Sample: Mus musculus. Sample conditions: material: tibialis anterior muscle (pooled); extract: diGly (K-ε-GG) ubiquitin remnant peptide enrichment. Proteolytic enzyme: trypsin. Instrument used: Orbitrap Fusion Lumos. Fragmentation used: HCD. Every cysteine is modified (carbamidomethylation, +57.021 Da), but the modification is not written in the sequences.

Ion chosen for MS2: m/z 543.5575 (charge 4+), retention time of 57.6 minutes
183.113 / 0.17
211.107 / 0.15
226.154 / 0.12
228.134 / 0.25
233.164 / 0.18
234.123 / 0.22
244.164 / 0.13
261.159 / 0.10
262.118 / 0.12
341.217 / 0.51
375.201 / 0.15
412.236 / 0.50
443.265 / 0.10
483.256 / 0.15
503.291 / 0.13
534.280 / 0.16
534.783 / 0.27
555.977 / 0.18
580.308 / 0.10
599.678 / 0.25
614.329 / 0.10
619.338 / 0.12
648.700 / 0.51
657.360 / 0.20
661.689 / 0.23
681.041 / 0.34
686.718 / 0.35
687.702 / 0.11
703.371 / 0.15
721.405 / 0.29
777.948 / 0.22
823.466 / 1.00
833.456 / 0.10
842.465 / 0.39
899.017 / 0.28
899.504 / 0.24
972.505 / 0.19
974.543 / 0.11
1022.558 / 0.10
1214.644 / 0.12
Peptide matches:
1. LNFLEIKVEYVPKQEPPK (prob. 99%)
Molecular formula: C103H163N23O28 | Monoisotopic mass: 2170.2038 Da | Precursor error: -1.3 ppm | Protein match: Myosin-binding protein C, fast-type (Mybpc2, Q5XKE0) | Measured neutral mass: 2170.201 Da | Order not shown by the fragments: E9-V11, P12-E15, P17-K18
Fragment matches:
183.113 / 0.17 "?"
211.107 / 0.15 "b2-NH3"
226.154 / 0.12 "y2-H2O"
228.134 / 0.25 "b2"
233.164 / 0.18 "int FL-CO"
234.123 / 0.22 "int NF-CO"
244.164 / 0.13 "y2"
261.159 / 0.10 "int FL"
262.118 / 0.12 "int NF"
341.217 / 0.51 "y3"
375.201 / 0.15 "b3"
412.236 / 0.50 "y7^2"
443.265 / 0.10 "?"
483.256 / 0.15 "int PKQE"
503.291 / 0.13 "?"
534.280 / 0.16 "?"
534.783 / 0.27 "y9-NH3^2"
555.977 / 0.18 "?"
580.308 / 0.10 "y5-H2O"
599.678 / 0.25 "y15^3"
614.329 / 0.10 "?"
619.338 / 0.12 "?"
648.700 / 0.51 "y16^3"
657.360 / 0.20 "y11^2"
661.689 / 0.23 "?"
681.041 / 0.34 "?"
686.718 / 0.35 "y17^3"
687.702 / 0.11 "?"
703.371 / 0.15 "?"
721.405 / 0.29 "y12^2"
777.948 / 0.22 "y13^2"
823.466 / 1.00 "y7"
833.456 / 0.10 "y14-H2O^2"
842.465 / 0.39 "y14^2"
899.017 / 0.28 "y15^2"
899.504 / 0.24 "?"
972.505 / 0.19 "?"
974.543 / 0.11 "?"
1022.558 / 0.10 "?"
1214.644 / 0.12 "y10"